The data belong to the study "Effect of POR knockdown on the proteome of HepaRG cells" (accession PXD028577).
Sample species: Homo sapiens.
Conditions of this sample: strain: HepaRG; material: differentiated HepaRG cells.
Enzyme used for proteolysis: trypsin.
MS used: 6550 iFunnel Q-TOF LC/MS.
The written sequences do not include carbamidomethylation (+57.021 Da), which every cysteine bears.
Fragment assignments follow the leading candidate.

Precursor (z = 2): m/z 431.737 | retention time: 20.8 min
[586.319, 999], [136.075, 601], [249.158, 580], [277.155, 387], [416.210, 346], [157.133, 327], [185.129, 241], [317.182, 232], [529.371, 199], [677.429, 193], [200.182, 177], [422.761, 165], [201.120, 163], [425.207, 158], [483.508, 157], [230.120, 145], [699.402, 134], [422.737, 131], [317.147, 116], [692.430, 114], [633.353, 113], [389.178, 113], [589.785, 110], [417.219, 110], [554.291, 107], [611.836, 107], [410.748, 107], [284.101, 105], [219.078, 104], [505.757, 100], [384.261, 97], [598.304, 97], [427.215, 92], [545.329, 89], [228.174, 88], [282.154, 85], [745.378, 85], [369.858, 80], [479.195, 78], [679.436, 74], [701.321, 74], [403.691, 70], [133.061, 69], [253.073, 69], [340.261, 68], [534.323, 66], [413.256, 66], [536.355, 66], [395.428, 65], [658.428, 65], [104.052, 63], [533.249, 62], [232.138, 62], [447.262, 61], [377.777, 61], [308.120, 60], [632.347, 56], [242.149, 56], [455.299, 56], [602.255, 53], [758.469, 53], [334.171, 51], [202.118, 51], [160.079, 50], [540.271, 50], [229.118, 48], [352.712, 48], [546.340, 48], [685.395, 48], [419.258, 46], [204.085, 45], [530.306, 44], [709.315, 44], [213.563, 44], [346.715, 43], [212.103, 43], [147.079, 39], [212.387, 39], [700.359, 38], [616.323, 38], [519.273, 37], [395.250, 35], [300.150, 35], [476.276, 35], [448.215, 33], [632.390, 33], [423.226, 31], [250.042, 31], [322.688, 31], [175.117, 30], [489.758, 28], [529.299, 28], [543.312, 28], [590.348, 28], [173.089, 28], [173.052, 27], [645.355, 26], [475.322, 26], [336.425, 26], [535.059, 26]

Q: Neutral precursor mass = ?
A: 861.459 Da = 2 × (m/z − 1.00728).

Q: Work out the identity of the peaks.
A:
416.210  y(4)
529.299  y(5) +I
586.319  y(6) +G
699.402  y(7) +L
277.155  b(2) +YL
334.171  b(3) +G
447.262  b(4) +I
249.158  a(2)
422.737  parent-H2O(2+)
423.226  parent-NH3(2+)
136.075  imm Y

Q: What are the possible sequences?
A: YLGIPGDK (high, 85%)

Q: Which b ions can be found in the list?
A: b2, b3 and b4.